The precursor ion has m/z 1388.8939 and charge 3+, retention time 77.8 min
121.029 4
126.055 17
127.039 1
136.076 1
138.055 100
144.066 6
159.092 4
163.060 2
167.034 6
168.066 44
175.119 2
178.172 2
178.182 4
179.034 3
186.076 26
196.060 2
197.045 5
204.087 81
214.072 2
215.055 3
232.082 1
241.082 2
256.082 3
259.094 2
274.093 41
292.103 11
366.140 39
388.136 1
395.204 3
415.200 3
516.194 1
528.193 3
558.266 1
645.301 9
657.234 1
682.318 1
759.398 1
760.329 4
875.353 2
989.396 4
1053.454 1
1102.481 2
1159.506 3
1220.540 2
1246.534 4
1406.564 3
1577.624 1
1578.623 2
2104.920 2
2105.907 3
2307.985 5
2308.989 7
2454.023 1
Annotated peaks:
  175.119 y1
  395.204 y3
  558.266 y4
  645.301 y5
  760.329 y6
  875.353 y7
  989.396 y8
  1102.481 y9
  1159.506 y10
  1246.534 y11
  1406.564 y12
  1577.624 y14
  415.200 b3
  682.318 b6-17
  138.055 HexNAc fragment
  144.066 HexNAc fragment
  168.066 HexNAc-2H2O
  186.076 HexNAc-H2O
  204.087 HexNAc
  274.093 NeuAc-H2O
  292.103 NeuAc
  366.140 HexHexNAc
  528.193 Hex2HexNAc
  657.234 HexHexNAcNeuAc
  2104.920 Y0
  2307.985 Y1
  2454.023 Y1+Fuc
  136.076 Y immonium
  159.092 W immonium
  1578.623 y14 M+1
  2105.907 Y0 M+1
  2308.989 Y1 M+1
Candidate: LDWLGNC(+57.02)SGLNDDSYGYR plus an N-glycan near 2060 Da; its composition is open (strong, 90%)

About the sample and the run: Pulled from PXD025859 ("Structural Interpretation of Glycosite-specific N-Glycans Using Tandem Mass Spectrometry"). Conditions of this sample: organism: Mus musculus; material: brain; treatment: hexosaminidase. Enzyme: trypsin. Instrument: Orbitrap Fusion Lumos; fragmentation: HCD.